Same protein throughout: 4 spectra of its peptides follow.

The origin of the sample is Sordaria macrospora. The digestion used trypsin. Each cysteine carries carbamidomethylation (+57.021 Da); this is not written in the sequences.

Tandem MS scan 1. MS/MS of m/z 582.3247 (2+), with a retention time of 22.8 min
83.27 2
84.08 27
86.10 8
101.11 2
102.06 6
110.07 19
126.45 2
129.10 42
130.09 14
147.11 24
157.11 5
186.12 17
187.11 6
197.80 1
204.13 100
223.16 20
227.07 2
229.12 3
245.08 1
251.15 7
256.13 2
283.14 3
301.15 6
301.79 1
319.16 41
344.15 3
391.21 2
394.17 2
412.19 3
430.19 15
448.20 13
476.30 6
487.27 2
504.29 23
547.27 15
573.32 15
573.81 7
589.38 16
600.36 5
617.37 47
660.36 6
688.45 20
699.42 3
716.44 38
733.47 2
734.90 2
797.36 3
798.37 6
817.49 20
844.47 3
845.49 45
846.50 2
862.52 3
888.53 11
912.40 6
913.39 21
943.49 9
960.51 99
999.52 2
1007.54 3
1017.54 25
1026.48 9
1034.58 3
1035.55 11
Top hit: RYAIIVEDGK
Confidence in the match: 99%
Fragment ions: y1 at 147.11, y2 at 204.13, y3 at 319.16, y4 at 448.20, y5 at 547.27, y6 at 660.36, y8 at 844.47, y9 at 1007.54, b3 at 391.21, b4 at 504.29, b5 at 617.37, b6 at 716.44, b7 at 845.49, b8 at 960.51, b9 at 1017.54, y1-H2O at 129.10, y1-NH3 at 130.09, y2-H2O at 186.12, y2-NH3 at 187.11, y3-H2O at 301.15, y4-H2O at 430.19, b4-NH3 at 487.27, b6-NH3 at 699.42, b8-NH3 at 943.49, b9-H2O at 999.52, a4 at 476.30, a5 at 589.38, a6 at 688.45, a7 at 817.49, prec-H2O++ at 573.32, prec-NH3++ at 573.81, int ED-H2O at 227.07, int VE at 229.12, int ED at 245.08, int VED at 344.15, immonium K-NH3 at 84.08, immonium L/I at 86.10, immonium K at 101.11, immonium E at 102.06

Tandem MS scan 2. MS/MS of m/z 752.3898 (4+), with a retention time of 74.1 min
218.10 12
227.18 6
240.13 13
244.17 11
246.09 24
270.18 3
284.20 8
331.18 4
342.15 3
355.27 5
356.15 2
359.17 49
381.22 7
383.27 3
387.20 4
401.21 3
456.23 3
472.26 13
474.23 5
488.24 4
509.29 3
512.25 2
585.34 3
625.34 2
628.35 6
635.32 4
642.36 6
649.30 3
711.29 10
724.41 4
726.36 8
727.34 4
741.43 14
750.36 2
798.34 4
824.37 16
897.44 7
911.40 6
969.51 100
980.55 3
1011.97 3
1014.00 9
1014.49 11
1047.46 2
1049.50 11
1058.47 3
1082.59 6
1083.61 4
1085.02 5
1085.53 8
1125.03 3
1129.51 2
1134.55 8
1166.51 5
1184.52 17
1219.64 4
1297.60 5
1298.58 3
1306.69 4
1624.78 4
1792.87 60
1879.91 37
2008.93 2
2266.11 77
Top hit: NMLIIGVPAAFSPACSASHIPSYIQHPK
Confidence in the match: 99%
Fragment ions: y2 at 244.17, y3 at 381.22, y4 at 509.29, y8 at 969.51, y9 at 1082.59, y10 at 1219.64, y11 at 1306.69, y14 at 1624.78, y16 at 1792.87, y17 at 1879.91, y18++ at 1014.00, y19++ at 1049.50, y20++ at 1085.02, y21 at 2266.11, b2 at 246.09, b3 at 359.17, b4 at 472.26, b5 at 585.34, b6 at 642.36, b7 at 741.43, b10 at 980.55, y21-NH3++ at 1125.03, b3-NH3 at 342.15, b6-NH3 at 625.34, b7-NH3 at 724.41, a2 at 218.10, a3 at 331.18, int LI at 227.18, int PAA at 240.13, int IGV at 270.18, int IIG at 284.20, int IIGV at 383.27, int PAAF at 387.20, int PAAFS at 474.23, int PSYIQH at 726.36, y20++ M+1 at 1085.53

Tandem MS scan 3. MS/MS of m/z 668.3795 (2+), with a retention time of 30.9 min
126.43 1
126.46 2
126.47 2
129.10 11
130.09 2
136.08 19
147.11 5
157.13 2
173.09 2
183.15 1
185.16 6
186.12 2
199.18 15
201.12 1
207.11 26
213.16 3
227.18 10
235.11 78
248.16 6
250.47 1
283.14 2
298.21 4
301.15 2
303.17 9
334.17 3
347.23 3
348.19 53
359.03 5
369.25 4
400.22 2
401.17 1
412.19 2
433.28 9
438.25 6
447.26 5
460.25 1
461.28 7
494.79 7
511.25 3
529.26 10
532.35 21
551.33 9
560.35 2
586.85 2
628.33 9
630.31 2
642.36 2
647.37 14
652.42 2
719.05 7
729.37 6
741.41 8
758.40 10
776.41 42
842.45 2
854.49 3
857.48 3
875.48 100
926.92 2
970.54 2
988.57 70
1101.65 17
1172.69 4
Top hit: YAIIVEDGKVTK
Confidence in the match: 99%
Fragment ions: y1 at 147.11, y2 at 248.16, y3 at 347.23, y5 at 532.35, y6 at 647.37, y7 at 776.41, y8 at 875.48, y8++ at 438.25, y9 at 988.57, y9++ at 494.79, y10 at 1101.65, y10++ at 551.33, y11 at 1172.69, y11++ at 586.85, b2 at 235.11, b3 at 348.19, b4 at 461.28, b5 at 560.35, y1-H2O at 129.10, y1-NH3 at 130.09, y7-H2O at 758.40, y8-H2O at 857.48, a2 at 207.11, a4 at 433.28, int IV-CO at 185.16, int GK at 186.12, int II-CO at 199.18, int VT at 201.12, int IV at 213.16, int II at 227.18, int AII at 298.21, int DGK at 301.15, int DGKV at 400.22, int VEDG at 401.17, immonium Y at 136.08

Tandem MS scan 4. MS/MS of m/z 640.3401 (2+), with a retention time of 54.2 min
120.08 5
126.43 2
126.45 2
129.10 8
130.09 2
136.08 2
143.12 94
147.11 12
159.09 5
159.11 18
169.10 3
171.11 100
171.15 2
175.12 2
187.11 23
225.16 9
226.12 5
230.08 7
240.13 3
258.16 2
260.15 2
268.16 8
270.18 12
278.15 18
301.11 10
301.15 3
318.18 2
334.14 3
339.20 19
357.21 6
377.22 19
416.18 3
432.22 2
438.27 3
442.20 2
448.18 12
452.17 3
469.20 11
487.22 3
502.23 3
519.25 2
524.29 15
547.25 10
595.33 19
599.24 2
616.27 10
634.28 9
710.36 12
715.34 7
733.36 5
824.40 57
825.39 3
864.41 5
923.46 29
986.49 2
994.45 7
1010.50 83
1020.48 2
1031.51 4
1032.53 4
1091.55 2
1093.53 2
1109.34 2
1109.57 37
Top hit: AVVSVNDAFVMK
Confidence in the match: 99%
Fragment ions: y1 at 147.11, y2 at 278.15, y3 at 377.22, y4 at 524.29, y5 at 595.33, y6 at 710.36, y7 at 824.40, y8 at 923.46, y9 at 1010.50, y10 at 1109.57, b2 at 171.11, b3 at 270.18, b4 at 357.21, y1-H2O at 129.10, y1-NH3 at 130.09, y10-H2O at 1091.55, b4-H2O at 339.20, b5-H2O at 438.27, a2 at 143.12, int VS-CO at 159.11, int VS-H2O at 169.10, int VS at 187.11, int ND at 230.08, int NDA at 301.11, int SVN at 301.15, int AFV at 318.18, int DAF at 334.14, int SVND at 416.18, int NDAF at 448.18, immonium F at 120.08

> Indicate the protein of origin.
Thioredoxin domain-containing protein (SMACR_05911, A0A8S9A200).

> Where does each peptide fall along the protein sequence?
NMLIIGVPAAFSPACSASHIPSYIQHPK (63-90), AVVSVNDAFVMK (98-109), RYAIIVEDGK (154-163), YAIIVEDGKVTK (155-166).

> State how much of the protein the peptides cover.
Covered residues: 53/186 (28%).